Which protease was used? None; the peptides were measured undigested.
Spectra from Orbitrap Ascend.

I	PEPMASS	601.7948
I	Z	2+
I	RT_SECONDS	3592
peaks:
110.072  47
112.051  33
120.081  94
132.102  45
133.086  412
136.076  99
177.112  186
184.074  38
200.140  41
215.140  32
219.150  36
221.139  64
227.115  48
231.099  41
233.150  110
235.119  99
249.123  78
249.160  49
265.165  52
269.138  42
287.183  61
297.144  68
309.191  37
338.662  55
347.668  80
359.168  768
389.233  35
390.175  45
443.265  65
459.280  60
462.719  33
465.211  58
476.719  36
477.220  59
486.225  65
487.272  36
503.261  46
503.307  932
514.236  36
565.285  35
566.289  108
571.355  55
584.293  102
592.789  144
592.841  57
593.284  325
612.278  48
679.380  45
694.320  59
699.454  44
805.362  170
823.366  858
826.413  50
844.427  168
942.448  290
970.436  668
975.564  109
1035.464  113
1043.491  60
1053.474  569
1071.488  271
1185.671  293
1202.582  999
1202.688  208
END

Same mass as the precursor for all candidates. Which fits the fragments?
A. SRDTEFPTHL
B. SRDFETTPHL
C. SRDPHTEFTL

It is C, SRDPHTEFTL. Count of matched b and y ions: 4 for A, 4 for B and 11 for C.

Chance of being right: 0.99
Matched peaks: Imm-H 110.072; Imm-F 120.081; y(1) 132.102; y(2)-18 215.140; b(2)-17 227.115; int. TE 231.099; y(2) 233.150; int. PH 235.119; int. FT 249.123; b(5)^2 297.144; b(6)-18^2 338.662; b(6)^2 347.668; b(3) 359.168; int. PHTE 465.211; b(8)-18^2 476.719; a(5) 565.285; precursor-18^2 592.789; b(5) 593.284; int. PHTEF 612.278; b(6) 694.320; b(7)-18 805.362; b(7) 823.366; y(7)-18 826.413; y(7) 844.427; a(8) 942.448; b(8) 970.436; a(9) 1043.491; b(9)-18 1053.474; b(9) 1071.488; precursor 1202.582